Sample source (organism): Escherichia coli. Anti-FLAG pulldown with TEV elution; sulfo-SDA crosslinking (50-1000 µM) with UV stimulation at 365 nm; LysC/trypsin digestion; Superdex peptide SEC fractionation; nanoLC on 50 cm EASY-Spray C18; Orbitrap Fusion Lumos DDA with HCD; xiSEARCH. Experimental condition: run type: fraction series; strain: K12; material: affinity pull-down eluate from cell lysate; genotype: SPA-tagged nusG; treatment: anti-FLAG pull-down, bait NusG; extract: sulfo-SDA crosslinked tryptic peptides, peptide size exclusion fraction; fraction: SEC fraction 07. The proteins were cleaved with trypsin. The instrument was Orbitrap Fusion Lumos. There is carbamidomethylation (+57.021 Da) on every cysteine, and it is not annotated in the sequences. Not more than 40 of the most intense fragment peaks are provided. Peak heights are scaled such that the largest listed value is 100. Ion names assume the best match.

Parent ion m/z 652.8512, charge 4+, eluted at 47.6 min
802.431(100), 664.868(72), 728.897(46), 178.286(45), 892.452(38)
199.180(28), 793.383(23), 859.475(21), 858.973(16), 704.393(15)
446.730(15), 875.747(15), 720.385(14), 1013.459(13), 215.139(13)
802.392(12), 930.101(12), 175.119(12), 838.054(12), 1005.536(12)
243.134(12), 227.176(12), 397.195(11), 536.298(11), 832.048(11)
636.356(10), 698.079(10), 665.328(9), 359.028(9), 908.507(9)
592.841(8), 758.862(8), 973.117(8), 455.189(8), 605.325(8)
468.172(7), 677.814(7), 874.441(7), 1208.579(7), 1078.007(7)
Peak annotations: 175.12 = y1+, 199.18 = int(LL-CO), 215.14 = int(LE-CO), 227.18 = int(LL), 243.13 = int(LE), 397.20 = b7++, 446.73 = b8++, 455.19 = b4+, 536.30 = y10++, 592.84 = y11++, 636.36 = y12++, 664.87 = y13++, 665.33 = b6+, 720.39 = y14-NH3++, 728.90 = y14++, 793.38 = b7+, 802.43 = y15++, 858.97 = y16++, 859.48 = y16++ isotope, 874.44 = b8-H2O+, 892.45 = b8+, 908.51 = y17++, 1005.54 = b9+
Candidate: ETHSPLQVIFQGSLLESGGRPVTR
Confidence: 0.90
Molecular formula: C114H186N34O36
Theoretical neutral mass: 2607.3769 Da
Precursor error: -0.5 ppm
Explained intensity: 71%
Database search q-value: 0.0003
Protein: Alpha-2-macroglobulin (yfhM, P76578)
Residues: 579-602